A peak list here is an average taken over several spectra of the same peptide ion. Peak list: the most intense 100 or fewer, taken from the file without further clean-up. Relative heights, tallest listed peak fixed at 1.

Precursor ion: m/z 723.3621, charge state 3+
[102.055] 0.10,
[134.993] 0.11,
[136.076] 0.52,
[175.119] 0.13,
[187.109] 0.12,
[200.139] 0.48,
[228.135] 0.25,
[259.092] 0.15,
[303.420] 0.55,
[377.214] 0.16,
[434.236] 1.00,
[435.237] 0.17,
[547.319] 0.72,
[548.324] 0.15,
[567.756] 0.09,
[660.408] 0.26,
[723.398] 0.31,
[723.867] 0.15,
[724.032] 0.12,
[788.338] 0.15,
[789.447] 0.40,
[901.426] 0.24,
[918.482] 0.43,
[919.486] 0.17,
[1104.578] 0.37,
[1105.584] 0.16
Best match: NLTETDNLYSVEELIGTTR (high)
Calculated mass: 2167.0645 Da; Explained intensity: 82%; Residues whose order the peaks leave open: N1-L2, T3-N7, S10-V11
Assigned peaks:
mz,ion
175.119,y1+
377.214,y3+
434.236,y4+
547.319,y5+
660.408,y6+
789.447,y7+
918.482,y8+
1104.578,y10+
228.135,b2+
788.338,b7+
901.426,b8+
200.139,a2+
187.109,internal SV
259.092,internal EE
102.055,imm(E)
136.076,imm(Y)
435.237,y4+ isotope
548.324,y5+ isotope
919.486,y8+ isotope
1105.584,y10+ isotope

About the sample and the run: Species: Escherichia coli. Fragmentation was carried out by HCD.